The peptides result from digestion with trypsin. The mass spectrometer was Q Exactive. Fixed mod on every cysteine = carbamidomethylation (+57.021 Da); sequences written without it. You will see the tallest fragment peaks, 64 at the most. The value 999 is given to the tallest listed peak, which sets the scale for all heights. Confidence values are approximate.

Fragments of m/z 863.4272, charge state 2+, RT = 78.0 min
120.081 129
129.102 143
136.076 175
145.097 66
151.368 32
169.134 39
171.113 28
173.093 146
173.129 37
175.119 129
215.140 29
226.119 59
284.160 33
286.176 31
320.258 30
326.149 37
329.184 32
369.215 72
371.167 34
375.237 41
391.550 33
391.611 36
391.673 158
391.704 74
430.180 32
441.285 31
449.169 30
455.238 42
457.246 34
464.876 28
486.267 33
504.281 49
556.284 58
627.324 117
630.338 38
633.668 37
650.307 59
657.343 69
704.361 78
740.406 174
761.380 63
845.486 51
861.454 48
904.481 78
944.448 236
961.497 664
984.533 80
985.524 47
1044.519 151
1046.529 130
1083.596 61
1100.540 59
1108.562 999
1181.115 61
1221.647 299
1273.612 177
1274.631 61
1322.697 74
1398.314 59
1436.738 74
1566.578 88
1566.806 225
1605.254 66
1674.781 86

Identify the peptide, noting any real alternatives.
TGMNTLFGSIAEELSR [99%]

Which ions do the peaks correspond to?
175.119 y(1)+, 375.237 y(3)+, 504.281 y(4)+, 704.361 y(6)+, 904.481 y(8)+, 961.497 y(9)+, 1108.562 y(10)+, 1221.647 y(11)+, 1322.697 y(12)+, 1436.738 y(13)+, 486.267 y(4)-H2O+, 215.140 internal TL, 329.184 internal NTL, 120.081 imm. F